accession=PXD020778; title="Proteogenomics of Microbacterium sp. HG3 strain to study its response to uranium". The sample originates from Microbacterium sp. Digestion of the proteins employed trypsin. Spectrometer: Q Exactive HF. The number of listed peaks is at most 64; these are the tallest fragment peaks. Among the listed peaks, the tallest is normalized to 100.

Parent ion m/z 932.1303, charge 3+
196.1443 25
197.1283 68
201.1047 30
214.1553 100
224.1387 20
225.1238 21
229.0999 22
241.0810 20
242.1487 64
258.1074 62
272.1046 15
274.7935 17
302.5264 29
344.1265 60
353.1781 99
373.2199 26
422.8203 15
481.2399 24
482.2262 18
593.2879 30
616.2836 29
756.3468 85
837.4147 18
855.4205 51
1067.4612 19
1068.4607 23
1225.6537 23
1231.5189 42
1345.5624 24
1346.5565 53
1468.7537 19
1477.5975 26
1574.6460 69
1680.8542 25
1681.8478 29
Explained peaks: 593.2879 y7; 756.3468 y8; 855.4205 y9; 1225.6537 y13; 1468.7537 y15; 1680.8542 y17; 242.1487 b2; 837.4147 y9-H2O; 224.1387 b2-H2O; 225.1238 b2-NH3; 353.1781 b3-NH3; 481.2399 b4-H2O; 482.2262 b4-NH3; 214.1553 a2; 258.1074 internal QE; 616.2836 internal PAYFH; 1681.8478 y17+i
Peptide call: QLQEPAYFHPDKDGSLLVYGTSGSGK
Estimated confidence: 0.90
Mods: none
Elemental formula: C125H188N32O41
Calculated monoisotopic mass: 2793.3610 Da
Precursor mass error: +2.9 ppm
Intensity explained: 55%
Bond coverage: 7 of 25
Neutral mass: 2793.369 Da
Order taken from the database: Q1-L2, Q3-H9, P10-D11, K12-D13, G14-L17, G20-K26